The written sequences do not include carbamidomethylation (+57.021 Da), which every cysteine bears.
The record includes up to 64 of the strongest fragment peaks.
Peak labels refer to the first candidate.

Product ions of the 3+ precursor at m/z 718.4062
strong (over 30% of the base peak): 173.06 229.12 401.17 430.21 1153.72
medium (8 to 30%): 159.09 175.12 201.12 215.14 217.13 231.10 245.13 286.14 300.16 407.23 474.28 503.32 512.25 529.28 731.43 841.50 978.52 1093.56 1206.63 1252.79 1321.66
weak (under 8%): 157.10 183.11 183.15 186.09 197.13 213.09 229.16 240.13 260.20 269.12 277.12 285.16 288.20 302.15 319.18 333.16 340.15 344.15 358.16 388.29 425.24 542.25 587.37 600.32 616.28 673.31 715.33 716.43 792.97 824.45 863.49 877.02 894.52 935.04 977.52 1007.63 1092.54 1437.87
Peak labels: 260.20 [y2]; 388.29 [y3]; 503.32 [y4]; 731.43 [y6]; 1153.72 [y10]; 1252.79 [y11]; 1437.87 [y13]; 792.97 [y14++]; 841.50 [y15++]; 877.02 [y16++]; 173.06 [b1]; 286.14 [b2]; 401.17 [b3]; 186.09 [int. GQ]; 197.13 [int. VP]; 201.12 [int. ID-CO]; 217.13 [int. PF-CO]; 229.12 [int. ID]; 245.13 [int. PF]; 285.16 [int. GQV]; 300.16 [int. IDA]; 302.15 [int. PFG]; 333.16 [int. FGQ]; 344.15 [int. IDD]; 430.21 [int. PFGQ]; 529.28 [int. PFGQV]
Rank 1: [+43.0058]-EIDAPFGQVPLLVIDDKIK (prob. 90%)
PTMs: carbamylation on the N-terminus
Theoretical neutral mass: 2152.1780 Da
Share of listed intensity explained: 66%
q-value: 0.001
Species: Nematostella vectensis
Precursor neutral mass: 2152.197 Da
Order taken from the database: G7-Q8, P10-V13, I14-D15, I18-K19

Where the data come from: The sample was obtained from Nematostella vectensis. Conditions of this sample: material: whole polyps (3 females pooled); strain: North Carolina population; treatment: control (20 °C, normal conditions). Proteolytic enzyme: trypsin. Tandem mass spectra were obtained on Q Exactive by means of HCD fragmentation.